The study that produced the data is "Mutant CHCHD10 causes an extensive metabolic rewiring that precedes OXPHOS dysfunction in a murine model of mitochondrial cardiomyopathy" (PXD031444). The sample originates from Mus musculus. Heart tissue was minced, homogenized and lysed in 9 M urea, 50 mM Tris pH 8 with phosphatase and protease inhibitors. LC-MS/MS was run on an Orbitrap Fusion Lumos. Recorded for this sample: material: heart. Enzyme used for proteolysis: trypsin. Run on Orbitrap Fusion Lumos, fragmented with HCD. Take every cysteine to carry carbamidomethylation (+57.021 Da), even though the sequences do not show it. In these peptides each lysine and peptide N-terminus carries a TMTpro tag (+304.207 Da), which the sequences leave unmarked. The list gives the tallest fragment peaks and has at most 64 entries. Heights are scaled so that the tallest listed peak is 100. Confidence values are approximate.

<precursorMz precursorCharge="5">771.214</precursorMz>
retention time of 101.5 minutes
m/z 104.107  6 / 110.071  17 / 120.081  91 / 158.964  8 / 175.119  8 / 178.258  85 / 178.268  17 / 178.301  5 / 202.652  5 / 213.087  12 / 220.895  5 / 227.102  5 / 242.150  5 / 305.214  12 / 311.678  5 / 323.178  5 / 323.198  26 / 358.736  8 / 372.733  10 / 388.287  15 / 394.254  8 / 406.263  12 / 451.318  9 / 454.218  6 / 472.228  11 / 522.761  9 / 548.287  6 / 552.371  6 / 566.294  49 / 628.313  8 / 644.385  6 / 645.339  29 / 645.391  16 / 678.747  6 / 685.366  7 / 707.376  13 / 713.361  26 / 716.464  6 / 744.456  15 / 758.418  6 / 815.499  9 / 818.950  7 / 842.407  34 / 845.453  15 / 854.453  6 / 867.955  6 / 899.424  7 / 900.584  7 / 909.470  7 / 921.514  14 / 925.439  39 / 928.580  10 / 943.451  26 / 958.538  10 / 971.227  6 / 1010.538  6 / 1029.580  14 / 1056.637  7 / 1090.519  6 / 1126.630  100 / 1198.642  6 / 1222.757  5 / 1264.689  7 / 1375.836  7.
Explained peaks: 1126.630 -> y10; 120.081 -> immonium F; 566.294 -> b2; 925.439 -> b5-H2O; 842.407 -> b4; 645.339 -> y5; 713.361 -> b3; 943.451 -> b5; 110.071 -> immonium H; 645.391 -> int(PDK); 845.453 -> y7; 744.456 -> int(PDKV); 921.514 -> y22+++; 1029.580 -> y9; 305.214 -> cleaved tag; 406.263 -> b1; 213.087 -> int(PD); 928.580 -> int(PDKVAI); 958.538 -> y8; 815.499 -> int(PDKVA); 175.119 -> y1; 628.313 -> y5-NH3; 909.470 -> b18+++; 685.366 -> a3; 758.418 -> y6; 867.955 -> b9++; 1090.519 -> b6; 548.287 -> y4; 242.150 -> int(IQ); 227.102 -> int(PE)
Hits:
1. TCFETFPDKVAIQLNDTHPALSIPELMR (confident)
PTMs: only the fixed ones
Formula: C160[13C]14H277N39[15N]4O50S2
Monoisotopic mass: 3851.0247 Da
Explained intensity: 64%
Bonds covered: 15 of 27
Taxon: Mus musculus
Stretches of unproven order: P7-K9, V10-H18, E25-M27